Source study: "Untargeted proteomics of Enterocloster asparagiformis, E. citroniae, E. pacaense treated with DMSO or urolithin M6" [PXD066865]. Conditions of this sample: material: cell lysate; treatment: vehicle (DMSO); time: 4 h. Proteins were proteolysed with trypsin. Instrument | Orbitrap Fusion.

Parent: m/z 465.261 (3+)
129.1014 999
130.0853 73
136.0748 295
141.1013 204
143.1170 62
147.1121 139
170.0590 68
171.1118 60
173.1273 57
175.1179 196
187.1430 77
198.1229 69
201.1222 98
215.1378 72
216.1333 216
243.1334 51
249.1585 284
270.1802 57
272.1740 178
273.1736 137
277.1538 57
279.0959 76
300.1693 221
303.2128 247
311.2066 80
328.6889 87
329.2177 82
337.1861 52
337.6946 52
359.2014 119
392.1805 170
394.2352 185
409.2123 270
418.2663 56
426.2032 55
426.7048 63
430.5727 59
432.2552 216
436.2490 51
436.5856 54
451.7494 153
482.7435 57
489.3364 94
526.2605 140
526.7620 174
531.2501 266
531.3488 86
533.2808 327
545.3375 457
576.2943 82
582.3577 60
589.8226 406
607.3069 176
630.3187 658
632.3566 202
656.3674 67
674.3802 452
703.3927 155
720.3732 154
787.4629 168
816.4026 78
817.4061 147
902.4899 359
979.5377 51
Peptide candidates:
1. SKLYDIELEKR, probability 99%
Modified residues: none
Molecular formula: C62H104N16O20
Theoretical neutral mass: 1392.7613 Da
Explained intensity: 49%
Observed mass: 1392.761 Da
Annotated peaks: 136.0748 -> imm. Y, 175.1179 -> y1, 198.1229 -> b2-H2O, 215.1378 -> int(IE-CO), 216.1333 -> b2, 243.1334 -> int(IE), 249.1585 -> int(LY-CO), 273.1736 -> y4++, 277.1538 -> int(LY), 279.0959 -> int(YD), 303.2128 -> y2, 311.2066 -> b3-H2O, 328.6889 -> y5-H2O++, 329.2177 -> b3, 337.6946 -> y5++, 392.1805 -> int(LYD), 394.2352 -> y6++, 432.2552 -> y3, 436.2490 -> y10+++, 436.5856 -> y10+++ iso1, 451.7494 -> y7++, 533.2808 -> y8++, 545.3375 -> y4, 589.8226 -> y9++, 607.3069 -> b5, 656.3674 -> y5-H2O, 674.3802 -> y5, 787.4629 -> y6, 902.4899 -> y7